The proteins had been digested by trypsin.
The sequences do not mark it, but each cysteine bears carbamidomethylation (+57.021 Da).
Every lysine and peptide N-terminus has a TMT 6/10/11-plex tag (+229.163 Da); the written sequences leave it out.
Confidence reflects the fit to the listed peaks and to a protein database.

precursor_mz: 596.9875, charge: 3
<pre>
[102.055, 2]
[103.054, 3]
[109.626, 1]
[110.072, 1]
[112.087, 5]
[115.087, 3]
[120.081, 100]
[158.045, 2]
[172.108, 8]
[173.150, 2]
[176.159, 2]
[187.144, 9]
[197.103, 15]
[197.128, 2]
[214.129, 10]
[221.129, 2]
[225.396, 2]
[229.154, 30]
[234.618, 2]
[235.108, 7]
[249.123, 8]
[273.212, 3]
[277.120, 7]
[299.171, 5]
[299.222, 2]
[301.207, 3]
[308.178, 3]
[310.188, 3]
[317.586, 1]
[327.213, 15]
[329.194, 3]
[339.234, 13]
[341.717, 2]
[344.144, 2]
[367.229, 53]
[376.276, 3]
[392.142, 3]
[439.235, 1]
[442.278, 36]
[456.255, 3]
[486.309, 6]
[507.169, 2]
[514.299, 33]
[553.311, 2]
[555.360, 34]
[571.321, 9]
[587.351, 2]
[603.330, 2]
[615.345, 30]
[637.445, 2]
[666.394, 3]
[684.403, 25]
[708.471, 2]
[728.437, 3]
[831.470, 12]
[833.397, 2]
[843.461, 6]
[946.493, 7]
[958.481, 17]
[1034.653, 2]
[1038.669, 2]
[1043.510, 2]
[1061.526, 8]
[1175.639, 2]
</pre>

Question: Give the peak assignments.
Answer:
229.154 → y2
442.278 → y4
555.360 → y5
684.403 → y6
831.470 → y7
946.493 → y8
1061.526 → y9
367.229 → b1
514.299 → b2
615.345 → b3
308.178 → b3^2
728.437 → b4
843.461 → b5
958.481 → b6
666.394 → y6-18
1043.510 → y9-18
299.171 → b3-18^2
339.234 → a1
486.309 → a2
587.351 → a3
214.129 → int. GR
221.129 → int. FT-28
249.123 → int. FT
277.120 → int. FE
327.213 → int. IGR
344.144 → int. IDD
392.142 → int. DFE
456.255 → int. EIGR
507.169 → int. DDFE
102.055 → immonium E
110.072 → immonium H
112.087 → immonium R-17
120.081 → immonium F

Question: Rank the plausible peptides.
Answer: HFTIDDFEIGRPL (confident)

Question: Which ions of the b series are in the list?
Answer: b1, b2, b3, b4, b5 and b6.

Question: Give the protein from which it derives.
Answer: Aurora kinase B (AURKB, Q96GD4), residues 71 to 83.

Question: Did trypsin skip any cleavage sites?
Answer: The peptide contains none.